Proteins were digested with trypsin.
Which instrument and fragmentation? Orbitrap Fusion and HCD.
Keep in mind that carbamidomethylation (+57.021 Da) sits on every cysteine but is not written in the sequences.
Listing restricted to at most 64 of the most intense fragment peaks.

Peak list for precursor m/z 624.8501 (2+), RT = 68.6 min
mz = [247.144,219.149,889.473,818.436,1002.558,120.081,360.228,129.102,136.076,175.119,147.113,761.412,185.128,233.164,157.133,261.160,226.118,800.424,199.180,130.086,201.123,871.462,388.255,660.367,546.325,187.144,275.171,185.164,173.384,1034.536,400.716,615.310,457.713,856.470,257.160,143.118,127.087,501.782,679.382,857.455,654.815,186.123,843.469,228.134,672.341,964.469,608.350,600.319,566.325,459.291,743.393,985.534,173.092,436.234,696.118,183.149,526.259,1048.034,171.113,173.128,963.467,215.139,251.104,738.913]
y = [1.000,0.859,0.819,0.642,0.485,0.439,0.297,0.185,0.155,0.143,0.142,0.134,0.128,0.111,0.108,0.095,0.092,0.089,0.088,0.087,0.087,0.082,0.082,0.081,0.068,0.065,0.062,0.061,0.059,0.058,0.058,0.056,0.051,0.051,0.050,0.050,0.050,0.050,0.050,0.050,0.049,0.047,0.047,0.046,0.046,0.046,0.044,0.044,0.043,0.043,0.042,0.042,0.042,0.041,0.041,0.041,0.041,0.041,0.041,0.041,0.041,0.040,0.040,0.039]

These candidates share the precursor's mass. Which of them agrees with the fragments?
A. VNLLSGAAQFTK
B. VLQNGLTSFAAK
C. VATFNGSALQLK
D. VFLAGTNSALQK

Option D.

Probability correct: 0.99
Annotated peaks: 147.113 is y1; 275.171 is y2; 388.255 is y3; 459.291 is y4; 546.325 is y5; 660.367 is y6; 761.412 is y7; 818.436 is y8; 889.473 is y9; 1002.558 is y10; 501.782 is y10++; 247.144 is b2; 360.228 is b3; 129.102 is y1-H2O; 130.086 is y1-NH3; 257.160 is y2-H2O; 800.424 is y8-H2O; 400.716 is y8-H2O++; 871.462 is y9-H2O; 436.234 is y9-H2O++; 985.534 is y10-NH3; 219.149 is a2; 157.133 is internal-LA-CO; 185.128 is internal-LA; 233.164 is internal-FL-CO; 261.160 is internal-FL; 120.081 is imm(F)